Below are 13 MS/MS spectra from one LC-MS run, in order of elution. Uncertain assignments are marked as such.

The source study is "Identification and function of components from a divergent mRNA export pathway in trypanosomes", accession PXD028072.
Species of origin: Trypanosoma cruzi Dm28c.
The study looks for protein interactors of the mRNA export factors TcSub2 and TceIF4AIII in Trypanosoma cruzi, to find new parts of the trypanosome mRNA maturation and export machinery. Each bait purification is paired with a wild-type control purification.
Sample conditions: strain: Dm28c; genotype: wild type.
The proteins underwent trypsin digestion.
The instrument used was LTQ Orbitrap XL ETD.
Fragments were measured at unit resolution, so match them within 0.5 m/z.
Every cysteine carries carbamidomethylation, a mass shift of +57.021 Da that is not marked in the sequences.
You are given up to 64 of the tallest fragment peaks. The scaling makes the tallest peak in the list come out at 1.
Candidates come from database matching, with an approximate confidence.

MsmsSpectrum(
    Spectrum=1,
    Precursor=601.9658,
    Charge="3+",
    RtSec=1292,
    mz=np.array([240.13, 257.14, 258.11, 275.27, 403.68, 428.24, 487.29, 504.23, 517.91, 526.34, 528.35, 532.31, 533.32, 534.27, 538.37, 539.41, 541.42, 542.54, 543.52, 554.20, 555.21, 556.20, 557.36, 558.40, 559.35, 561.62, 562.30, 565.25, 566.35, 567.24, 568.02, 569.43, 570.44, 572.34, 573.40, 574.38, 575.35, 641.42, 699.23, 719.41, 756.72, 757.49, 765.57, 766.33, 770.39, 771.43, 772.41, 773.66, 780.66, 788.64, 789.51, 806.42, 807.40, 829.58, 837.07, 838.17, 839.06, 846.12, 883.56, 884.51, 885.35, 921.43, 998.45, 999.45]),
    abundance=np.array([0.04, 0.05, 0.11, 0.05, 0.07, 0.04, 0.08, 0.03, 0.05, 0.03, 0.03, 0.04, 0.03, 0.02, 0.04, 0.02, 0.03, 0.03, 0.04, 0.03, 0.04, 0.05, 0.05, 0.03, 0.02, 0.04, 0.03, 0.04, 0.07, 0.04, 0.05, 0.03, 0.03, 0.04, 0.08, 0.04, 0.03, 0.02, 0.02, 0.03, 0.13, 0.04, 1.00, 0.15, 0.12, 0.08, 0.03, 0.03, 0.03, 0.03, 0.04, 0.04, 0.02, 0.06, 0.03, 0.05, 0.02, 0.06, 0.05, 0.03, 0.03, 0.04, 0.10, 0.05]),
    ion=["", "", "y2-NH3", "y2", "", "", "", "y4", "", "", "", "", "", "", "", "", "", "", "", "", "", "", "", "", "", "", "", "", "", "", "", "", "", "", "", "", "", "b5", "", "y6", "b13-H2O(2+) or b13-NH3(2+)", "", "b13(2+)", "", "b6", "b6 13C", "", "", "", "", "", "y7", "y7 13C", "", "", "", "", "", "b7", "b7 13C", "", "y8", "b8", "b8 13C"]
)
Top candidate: INQREEIDSSKNDQK [99%]
Taxon: Trypanosoma cruzi

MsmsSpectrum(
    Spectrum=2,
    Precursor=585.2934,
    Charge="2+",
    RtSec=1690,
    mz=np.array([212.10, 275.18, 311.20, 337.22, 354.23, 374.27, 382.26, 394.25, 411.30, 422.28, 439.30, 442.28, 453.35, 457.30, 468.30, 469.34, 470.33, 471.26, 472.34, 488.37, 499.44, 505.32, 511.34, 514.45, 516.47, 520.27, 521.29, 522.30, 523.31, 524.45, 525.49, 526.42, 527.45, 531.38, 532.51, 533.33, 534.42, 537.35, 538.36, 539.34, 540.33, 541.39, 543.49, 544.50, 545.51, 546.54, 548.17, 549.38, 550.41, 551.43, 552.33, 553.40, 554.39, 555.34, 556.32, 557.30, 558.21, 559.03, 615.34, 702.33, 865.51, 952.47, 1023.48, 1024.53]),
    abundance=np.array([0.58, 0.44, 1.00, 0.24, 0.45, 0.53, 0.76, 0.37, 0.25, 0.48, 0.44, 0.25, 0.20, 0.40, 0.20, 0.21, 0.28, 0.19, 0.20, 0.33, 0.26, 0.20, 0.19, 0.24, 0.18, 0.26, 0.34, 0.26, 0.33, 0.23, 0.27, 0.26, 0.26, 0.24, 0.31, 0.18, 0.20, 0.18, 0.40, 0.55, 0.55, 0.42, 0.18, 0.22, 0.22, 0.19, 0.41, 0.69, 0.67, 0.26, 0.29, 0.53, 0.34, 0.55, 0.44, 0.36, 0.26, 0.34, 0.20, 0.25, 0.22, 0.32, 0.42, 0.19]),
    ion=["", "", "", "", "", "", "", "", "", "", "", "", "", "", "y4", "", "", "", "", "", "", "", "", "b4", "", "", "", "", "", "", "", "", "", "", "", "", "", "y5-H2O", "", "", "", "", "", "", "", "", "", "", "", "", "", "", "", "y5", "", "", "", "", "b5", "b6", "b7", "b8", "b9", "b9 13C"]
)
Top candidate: RDELTSYSAK [90%]
Taxon: Trypanosoma cruzi

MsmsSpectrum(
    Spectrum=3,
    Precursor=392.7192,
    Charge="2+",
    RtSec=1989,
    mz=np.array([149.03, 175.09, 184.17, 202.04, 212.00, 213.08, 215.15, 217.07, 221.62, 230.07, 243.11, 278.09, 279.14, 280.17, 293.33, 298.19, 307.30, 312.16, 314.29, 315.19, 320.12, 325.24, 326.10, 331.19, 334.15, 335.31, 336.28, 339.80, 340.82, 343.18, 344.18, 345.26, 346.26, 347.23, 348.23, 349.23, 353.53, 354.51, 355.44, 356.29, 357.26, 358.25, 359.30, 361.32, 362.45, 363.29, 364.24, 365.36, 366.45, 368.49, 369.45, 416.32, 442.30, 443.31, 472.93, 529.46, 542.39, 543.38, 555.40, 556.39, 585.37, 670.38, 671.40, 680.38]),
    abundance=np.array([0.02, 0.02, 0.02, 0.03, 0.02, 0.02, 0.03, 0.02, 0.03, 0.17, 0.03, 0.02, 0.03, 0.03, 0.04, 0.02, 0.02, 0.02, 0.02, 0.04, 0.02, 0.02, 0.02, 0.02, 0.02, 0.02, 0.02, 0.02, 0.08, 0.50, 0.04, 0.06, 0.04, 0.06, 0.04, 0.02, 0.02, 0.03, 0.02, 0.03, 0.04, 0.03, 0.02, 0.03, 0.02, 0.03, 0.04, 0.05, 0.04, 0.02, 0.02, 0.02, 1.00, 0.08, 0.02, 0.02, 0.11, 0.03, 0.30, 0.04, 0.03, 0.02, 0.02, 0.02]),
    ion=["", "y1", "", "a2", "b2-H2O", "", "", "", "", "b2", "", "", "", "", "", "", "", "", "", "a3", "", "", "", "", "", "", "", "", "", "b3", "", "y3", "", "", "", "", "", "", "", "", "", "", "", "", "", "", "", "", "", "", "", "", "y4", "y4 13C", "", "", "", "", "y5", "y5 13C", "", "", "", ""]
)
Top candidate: NDLPAVR [95%]
Taxon: Trypanosoma cruzi

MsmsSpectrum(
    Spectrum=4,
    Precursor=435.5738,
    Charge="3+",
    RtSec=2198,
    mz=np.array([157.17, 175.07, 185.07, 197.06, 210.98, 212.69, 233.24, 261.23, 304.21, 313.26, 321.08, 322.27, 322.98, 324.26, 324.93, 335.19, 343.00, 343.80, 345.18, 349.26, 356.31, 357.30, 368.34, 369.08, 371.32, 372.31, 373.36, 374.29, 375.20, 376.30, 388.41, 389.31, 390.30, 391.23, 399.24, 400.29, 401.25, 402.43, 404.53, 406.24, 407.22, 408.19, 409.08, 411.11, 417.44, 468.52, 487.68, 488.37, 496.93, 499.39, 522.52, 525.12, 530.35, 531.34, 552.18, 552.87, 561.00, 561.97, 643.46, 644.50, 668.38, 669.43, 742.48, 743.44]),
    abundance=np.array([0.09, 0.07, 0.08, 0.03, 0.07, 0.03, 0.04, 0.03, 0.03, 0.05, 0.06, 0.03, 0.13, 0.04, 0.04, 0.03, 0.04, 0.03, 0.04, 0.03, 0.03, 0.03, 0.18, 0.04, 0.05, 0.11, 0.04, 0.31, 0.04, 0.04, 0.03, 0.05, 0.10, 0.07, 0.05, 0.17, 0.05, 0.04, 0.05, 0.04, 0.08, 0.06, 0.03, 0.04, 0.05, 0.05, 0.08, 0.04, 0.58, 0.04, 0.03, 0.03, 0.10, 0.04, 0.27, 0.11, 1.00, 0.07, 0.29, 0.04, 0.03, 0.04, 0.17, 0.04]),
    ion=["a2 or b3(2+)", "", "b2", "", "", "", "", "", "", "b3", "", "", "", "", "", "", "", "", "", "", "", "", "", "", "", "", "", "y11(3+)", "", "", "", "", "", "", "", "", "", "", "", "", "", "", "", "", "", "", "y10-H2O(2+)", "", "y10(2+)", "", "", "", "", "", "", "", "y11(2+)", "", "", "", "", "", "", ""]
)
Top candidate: AIQGDGAVARPHL [90%]

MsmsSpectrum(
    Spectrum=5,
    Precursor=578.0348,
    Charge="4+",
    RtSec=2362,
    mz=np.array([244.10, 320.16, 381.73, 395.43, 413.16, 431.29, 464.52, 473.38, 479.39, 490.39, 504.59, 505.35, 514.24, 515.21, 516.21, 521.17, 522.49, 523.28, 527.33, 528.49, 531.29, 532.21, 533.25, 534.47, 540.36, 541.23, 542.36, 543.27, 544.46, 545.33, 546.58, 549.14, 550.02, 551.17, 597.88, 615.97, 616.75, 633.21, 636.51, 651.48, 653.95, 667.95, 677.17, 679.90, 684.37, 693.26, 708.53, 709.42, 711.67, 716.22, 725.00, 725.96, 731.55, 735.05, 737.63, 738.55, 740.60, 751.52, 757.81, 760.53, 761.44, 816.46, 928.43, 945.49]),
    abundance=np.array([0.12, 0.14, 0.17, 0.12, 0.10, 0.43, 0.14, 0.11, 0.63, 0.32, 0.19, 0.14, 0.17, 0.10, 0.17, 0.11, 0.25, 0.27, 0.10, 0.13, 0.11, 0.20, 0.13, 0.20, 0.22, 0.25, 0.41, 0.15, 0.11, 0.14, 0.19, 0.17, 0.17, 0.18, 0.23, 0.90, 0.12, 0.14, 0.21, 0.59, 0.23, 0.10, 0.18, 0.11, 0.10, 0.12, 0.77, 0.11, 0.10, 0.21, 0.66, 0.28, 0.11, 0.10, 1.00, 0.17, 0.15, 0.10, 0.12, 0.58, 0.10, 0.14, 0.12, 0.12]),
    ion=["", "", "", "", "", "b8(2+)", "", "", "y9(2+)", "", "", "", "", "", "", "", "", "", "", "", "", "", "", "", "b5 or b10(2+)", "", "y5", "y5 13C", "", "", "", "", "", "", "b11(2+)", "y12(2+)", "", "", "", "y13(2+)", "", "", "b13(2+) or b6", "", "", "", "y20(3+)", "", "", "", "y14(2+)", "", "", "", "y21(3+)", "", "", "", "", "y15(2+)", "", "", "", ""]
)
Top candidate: VSSEHHIAFADASPFGNGRPGR [99%]

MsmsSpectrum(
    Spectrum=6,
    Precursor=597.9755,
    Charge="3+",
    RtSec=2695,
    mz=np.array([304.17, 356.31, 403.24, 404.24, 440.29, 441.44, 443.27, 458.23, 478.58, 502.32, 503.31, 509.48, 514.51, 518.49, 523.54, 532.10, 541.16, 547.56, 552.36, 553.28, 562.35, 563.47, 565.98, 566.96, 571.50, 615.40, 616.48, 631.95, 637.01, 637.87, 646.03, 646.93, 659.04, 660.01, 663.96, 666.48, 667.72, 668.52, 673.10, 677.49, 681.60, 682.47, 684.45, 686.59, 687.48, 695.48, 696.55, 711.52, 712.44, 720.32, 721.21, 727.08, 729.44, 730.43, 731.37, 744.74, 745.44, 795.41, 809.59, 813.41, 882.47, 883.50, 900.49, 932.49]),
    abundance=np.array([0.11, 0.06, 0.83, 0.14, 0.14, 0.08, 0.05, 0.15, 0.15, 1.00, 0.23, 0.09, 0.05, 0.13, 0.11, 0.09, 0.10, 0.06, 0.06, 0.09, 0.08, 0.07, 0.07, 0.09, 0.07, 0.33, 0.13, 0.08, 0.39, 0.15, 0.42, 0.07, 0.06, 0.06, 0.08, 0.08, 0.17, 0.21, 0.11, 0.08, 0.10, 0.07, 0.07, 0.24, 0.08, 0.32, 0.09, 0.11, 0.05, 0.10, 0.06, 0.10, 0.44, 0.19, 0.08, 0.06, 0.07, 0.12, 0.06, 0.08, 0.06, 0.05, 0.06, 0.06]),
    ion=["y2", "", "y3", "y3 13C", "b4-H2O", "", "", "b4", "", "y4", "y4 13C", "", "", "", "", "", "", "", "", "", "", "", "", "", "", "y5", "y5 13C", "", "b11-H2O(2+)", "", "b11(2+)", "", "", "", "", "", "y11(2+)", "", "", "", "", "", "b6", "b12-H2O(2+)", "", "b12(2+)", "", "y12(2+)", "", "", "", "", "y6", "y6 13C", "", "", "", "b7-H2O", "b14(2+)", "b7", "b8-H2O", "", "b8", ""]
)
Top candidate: EKISPEESYNLVVER [99%]

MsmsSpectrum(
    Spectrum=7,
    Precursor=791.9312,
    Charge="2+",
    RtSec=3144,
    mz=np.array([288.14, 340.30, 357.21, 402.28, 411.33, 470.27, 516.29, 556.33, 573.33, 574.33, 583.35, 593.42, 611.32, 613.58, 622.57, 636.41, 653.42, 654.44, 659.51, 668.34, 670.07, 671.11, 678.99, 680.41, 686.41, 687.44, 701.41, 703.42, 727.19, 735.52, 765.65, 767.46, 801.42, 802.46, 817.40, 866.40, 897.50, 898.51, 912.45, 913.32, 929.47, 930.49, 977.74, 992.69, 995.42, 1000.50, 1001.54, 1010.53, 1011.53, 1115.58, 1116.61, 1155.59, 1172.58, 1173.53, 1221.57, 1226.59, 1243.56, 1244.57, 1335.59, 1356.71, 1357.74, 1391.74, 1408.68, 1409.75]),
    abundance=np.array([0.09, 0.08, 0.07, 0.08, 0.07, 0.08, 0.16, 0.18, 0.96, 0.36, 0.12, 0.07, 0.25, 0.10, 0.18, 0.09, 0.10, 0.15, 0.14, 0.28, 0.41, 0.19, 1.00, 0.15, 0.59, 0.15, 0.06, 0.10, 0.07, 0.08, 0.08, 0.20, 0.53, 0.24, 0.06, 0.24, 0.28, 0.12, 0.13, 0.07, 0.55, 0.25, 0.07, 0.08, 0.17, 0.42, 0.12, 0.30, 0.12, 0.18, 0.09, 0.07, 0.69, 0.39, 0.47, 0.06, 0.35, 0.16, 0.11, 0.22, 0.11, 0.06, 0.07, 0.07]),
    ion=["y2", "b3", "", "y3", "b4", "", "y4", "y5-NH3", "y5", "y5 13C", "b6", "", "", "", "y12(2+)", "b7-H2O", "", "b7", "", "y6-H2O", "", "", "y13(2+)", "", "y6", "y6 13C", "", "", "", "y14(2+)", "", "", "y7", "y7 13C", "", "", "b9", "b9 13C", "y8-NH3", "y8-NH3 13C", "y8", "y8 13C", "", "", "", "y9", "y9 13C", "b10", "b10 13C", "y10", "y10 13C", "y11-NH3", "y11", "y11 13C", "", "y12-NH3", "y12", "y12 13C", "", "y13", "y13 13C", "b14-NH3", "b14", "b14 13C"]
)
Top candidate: IILAGDAQDLGNNLR [99%]
Taxon: Trypanosoma cruzi

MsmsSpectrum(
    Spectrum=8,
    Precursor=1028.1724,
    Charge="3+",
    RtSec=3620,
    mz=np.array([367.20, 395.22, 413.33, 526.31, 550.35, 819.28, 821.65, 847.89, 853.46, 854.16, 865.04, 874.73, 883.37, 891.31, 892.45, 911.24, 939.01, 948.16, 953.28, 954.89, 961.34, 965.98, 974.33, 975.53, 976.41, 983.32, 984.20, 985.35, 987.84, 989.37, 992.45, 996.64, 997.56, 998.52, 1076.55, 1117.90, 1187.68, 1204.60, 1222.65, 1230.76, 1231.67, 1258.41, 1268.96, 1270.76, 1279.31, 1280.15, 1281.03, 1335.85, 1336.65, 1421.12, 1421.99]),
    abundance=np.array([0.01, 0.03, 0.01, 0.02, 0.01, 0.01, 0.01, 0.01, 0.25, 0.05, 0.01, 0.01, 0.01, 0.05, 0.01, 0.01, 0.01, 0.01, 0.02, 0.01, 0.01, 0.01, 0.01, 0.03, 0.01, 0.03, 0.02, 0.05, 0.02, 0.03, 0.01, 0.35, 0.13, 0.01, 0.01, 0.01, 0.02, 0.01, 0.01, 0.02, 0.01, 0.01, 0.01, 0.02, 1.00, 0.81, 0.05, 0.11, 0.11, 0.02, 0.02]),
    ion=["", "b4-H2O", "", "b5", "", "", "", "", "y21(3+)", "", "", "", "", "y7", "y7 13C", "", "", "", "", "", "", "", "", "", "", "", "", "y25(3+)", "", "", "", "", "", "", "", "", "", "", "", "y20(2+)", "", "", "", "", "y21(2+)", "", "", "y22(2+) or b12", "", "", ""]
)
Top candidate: ELGLLPPEEEVEWNENKGQPEDLYVR [90%]
Taxon: Trypanosoma cruzi

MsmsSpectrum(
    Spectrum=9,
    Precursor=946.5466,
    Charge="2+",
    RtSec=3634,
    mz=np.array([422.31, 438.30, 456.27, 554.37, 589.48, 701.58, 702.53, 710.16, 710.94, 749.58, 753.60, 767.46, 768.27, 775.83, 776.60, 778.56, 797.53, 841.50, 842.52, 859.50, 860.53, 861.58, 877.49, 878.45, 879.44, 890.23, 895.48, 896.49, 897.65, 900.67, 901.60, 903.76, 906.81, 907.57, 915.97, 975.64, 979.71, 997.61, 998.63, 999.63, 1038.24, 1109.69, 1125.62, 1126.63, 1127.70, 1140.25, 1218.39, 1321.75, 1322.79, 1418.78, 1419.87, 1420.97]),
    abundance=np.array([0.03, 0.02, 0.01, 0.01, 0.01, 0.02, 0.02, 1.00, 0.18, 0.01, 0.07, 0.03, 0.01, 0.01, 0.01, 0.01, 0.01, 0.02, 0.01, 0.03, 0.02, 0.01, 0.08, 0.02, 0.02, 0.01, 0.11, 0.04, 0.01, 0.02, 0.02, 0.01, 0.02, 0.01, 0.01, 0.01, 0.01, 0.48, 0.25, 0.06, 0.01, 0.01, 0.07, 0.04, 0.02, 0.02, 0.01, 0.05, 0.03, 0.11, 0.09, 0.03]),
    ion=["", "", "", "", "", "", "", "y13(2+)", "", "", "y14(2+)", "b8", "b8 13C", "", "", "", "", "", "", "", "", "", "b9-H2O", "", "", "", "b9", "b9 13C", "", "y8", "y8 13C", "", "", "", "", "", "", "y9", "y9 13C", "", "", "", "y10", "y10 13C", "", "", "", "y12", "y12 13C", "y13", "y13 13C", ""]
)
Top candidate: VTVSSPPVQPPTLLTSLR [90%]

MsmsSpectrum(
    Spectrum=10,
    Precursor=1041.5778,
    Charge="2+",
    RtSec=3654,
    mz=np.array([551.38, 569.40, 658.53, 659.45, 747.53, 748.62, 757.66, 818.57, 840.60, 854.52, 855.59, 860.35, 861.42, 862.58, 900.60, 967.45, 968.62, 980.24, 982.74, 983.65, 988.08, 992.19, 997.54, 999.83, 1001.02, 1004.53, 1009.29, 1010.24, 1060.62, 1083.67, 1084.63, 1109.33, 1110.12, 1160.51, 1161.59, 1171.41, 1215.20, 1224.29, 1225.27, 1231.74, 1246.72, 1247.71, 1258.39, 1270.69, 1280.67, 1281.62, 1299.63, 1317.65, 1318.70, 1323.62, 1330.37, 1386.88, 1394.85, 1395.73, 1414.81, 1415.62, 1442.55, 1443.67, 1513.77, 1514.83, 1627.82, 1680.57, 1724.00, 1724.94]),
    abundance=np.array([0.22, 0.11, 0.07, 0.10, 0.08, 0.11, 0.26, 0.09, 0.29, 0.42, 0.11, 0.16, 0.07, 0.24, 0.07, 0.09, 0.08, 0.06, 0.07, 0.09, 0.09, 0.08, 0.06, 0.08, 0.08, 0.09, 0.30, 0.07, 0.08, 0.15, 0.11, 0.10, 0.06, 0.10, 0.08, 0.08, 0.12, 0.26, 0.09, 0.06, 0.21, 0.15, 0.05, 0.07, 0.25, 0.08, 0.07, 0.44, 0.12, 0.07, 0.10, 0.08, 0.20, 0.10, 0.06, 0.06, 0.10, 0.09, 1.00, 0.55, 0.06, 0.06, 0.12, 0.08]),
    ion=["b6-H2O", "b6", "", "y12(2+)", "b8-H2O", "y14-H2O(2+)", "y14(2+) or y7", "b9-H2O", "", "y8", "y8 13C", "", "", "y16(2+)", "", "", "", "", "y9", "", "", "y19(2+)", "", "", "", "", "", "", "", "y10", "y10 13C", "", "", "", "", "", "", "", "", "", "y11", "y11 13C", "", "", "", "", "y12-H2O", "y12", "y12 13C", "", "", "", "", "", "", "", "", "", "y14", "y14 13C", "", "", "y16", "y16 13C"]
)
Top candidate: VTGTPIPVAYTQPESLLAPK [90%]
Taxon: Trypanosoma cruzi

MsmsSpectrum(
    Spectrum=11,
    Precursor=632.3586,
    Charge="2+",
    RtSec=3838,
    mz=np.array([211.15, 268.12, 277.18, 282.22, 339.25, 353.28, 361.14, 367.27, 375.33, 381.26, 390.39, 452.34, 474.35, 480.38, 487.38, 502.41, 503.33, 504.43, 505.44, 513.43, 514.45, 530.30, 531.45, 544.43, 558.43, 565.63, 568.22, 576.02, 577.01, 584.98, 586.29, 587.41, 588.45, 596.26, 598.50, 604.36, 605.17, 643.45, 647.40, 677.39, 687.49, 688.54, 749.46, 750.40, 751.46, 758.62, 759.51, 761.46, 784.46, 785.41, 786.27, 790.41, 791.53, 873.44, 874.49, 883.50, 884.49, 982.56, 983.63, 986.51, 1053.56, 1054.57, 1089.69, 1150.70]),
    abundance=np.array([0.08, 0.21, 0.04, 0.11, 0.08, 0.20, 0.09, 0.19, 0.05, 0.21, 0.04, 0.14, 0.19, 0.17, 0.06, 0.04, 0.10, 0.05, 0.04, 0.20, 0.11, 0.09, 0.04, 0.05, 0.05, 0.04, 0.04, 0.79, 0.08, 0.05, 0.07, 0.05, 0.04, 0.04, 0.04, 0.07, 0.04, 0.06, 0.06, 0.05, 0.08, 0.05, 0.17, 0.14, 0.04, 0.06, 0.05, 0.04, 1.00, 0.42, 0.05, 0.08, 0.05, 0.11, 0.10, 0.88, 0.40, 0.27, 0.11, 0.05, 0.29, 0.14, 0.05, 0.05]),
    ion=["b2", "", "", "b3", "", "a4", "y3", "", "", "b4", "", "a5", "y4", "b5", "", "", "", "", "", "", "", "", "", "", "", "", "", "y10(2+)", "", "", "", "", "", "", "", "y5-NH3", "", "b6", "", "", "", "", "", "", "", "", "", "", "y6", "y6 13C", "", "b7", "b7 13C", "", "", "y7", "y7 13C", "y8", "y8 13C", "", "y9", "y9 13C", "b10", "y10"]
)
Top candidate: LPAVVYFIADR [99%]

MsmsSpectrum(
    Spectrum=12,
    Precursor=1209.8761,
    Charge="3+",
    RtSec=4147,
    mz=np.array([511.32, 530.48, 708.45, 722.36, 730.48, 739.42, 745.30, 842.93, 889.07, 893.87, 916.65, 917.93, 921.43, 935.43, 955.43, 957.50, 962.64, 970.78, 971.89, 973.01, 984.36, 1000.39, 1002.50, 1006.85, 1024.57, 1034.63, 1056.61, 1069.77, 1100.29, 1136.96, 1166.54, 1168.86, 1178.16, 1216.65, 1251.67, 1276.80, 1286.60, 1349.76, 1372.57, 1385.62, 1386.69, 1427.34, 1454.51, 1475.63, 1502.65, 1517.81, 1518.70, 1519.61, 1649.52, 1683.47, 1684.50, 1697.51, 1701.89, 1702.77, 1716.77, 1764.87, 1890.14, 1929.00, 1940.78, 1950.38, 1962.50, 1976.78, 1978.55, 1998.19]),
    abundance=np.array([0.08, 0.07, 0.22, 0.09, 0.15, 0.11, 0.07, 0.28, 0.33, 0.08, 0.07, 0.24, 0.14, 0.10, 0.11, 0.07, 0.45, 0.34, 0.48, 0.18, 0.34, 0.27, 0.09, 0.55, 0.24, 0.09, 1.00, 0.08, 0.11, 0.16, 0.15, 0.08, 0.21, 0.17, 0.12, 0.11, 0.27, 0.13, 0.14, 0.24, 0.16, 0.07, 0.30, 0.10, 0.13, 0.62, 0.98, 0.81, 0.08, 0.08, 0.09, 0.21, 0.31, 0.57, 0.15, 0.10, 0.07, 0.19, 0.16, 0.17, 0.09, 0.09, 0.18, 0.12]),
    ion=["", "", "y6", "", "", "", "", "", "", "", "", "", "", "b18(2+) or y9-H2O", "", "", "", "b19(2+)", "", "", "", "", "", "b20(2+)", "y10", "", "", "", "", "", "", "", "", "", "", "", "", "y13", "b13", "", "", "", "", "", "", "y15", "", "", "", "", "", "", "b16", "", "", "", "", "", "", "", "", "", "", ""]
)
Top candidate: LGLSLDDEDNGNEEAEPAAAVPAEPVAGTSSMEQVD [60%] / other [40%]

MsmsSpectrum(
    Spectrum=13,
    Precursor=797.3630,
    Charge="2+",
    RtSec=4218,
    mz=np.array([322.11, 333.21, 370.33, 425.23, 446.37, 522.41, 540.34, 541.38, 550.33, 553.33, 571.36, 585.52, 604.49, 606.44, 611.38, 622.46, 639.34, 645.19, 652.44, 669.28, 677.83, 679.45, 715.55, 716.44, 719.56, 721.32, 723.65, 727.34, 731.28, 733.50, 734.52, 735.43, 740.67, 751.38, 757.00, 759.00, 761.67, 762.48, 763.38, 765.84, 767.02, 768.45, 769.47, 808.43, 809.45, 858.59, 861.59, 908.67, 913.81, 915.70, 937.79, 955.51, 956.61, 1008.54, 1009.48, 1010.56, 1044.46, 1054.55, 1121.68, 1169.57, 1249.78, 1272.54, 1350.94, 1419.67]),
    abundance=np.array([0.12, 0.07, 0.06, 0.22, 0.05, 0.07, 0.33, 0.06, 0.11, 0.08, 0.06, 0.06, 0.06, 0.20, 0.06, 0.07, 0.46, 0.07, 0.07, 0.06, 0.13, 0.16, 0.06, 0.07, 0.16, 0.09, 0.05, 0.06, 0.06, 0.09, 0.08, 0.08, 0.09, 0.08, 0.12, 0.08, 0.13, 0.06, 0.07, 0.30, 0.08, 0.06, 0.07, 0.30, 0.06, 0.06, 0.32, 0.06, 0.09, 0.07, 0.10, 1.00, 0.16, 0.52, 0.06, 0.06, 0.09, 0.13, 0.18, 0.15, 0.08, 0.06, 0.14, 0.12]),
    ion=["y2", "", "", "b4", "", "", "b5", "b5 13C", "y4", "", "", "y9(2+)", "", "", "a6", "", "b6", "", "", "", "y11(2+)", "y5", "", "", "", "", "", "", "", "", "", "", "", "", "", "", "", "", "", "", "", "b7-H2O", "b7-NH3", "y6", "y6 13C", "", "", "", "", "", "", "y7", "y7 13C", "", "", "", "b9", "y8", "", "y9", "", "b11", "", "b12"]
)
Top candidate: (-17.03)-QQNADVFEEDIFR [99%]
Taxon: Trypanosoma cruzi